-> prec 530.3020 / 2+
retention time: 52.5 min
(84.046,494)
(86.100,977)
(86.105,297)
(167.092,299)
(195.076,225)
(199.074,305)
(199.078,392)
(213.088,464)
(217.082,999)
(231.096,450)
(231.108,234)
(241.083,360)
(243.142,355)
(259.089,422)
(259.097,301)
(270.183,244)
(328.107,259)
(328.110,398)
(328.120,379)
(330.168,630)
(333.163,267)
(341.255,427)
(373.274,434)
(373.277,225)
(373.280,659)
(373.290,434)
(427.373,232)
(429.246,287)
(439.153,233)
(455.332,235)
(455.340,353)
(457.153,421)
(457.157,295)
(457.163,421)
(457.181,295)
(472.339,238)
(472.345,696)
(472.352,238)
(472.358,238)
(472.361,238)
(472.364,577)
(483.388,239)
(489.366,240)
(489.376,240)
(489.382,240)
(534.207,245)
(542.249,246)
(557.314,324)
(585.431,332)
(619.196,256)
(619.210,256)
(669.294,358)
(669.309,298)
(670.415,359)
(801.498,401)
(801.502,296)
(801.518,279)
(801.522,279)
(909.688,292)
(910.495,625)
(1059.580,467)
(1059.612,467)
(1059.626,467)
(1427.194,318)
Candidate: EESEIVKLL
ID confidence: 0.99
Alternatives: -
Theoretical neutral mass: 1058.5859 Da; Precursor error: +3.3 ppm; Intensity explained: 19%; From protein: Putative ATP-dependent RNA helicase DHX57 (DHX57, Q6P158); Location: 417-425; Protein's organism: Homo sapiens; Measured neutral mass: 1058.589 Da
Assignments:
(84.046,494) = unassigned
(86.100,977) = unassigned
(86.105,297) = unassigned
(167.092,299) = unassigned
(195.076,225) = unassigned
(199.074,305) = unassigned
(199.078,392) = unassigned
(213.088,464) = unassigned
(217.082,999) = unassigned
(231.096,450) = a(2)
(231.108,234) = unassigned
(241.083,360) = b(2)-H2O
(243.142,355) = unassigned
(259.089,422) = b(2)
(259.097,301) = unassigned
(270.183,244) = unassigned
(328.107,259) = unassigned
(328.110,398) = b(3)-H2O
(328.120,379) = unassigned
(330.168,630) = unassigned
(333.163,267) = unassigned
(341.255,427) = unassigned
(373.274,434) = unassigned
(373.277,225) = unassigned
(373.280,659) = y(3)
(373.290,434) = unassigned
(427.373,232) = unassigned
(429.246,287) = unassigned
(439.153,233) = unassigned
(455.332,235) = unassigned
(455.340,353) = unassigned
(457.153,421) = unassigned
(457.157,295) = b(4)-H2O
(457.163,421) = unassigned
(457.181,295) = unassigned
(472.339,238) = unassigned
(472.345,696) = unassigned
(472.352,238) = y(4)
(472.358,238) = unassigned
(472.361,238) = unassigned
(472.364,577) = unassigned
(483.388,239) = unassigned
(489.366,240) = unassigned
(489.376,240) = unassigned
(489.382,240) = unassigned
(534.207,245) = unassigned
(542.249,246) = unassigned
(557.314,324) = unassigned
(585.431,332) = y(5)
(619.196,256) = unassigned
(619.210,256) = unassigned
(669.294,358) = unassigned
(669.309,298) = b(6)-H2O
(670.415,359) = unassigned
(801.498,401) = unassigned
(801.502,296) = y(7)
(801.518,279) = unassigned
(801.522,279) = unassigned
(909.688,292) = unassigned
(910.495,625) = b(8)-H2O
(1059.580,467) = unassigned
(1059.612,467) = unassigned
(1059.626,467) = unassigned
(1427.194,318) = unassigned

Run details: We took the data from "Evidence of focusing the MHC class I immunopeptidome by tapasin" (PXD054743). The sample is from Homo sapiens. Recorded for this sample: strain: LCL 721.220; material: B-lymphoblast cell line; genotype: HLA-B*44:05 with tapasin; extract: MHC class I immunoaffinity purified peptides, acid eluted; fraction: 6. Digestion: none; peptides measured without protease treatment. The data come from TripleTOF 5600.